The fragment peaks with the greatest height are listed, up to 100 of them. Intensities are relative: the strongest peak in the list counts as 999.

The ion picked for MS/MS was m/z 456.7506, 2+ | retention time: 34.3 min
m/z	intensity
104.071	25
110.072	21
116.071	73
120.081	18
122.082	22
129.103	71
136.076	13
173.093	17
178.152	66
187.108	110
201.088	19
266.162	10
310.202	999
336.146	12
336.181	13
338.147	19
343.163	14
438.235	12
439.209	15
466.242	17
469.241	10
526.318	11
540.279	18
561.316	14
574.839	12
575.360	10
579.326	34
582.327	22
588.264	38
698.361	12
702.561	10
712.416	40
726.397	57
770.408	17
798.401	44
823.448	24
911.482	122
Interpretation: AEHKIFPA, 99%
Calculated mass: 911.4865 Da | Precursor error: +0.2 ppm | Bond coverage: 6 of 7 | Protein match: Trifunctional purine biosynthetic protein adenosine-3 (GART, P22102) | Location: 979-986 | Taxon: Homo sapiens | Observed mass: 911.487 Da | Residues whose order the peaks leave open: A1-E2
Marked peaks: [(187.11, "y2"), (726.40, "b6"), (712.42, "y6"), (579.33, "b5"), (823.45, "b7"), (110.07, "H immonium"), (338.15, "b3"), (201.09, "b2"), (120.08, "F immonium"), (173.09, "a2"), (466.24, "b4"), (561.32, "b5-H2O"), (575.36, "y5")]

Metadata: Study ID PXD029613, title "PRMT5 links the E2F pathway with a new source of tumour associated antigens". The sample was taken from Homo sapiens. Experimental condition: strain: HCT116; material: colon cancer cells. These are peptides measured without any protease digest. The mass spectrometer was Orbitrap Fusion Lumos.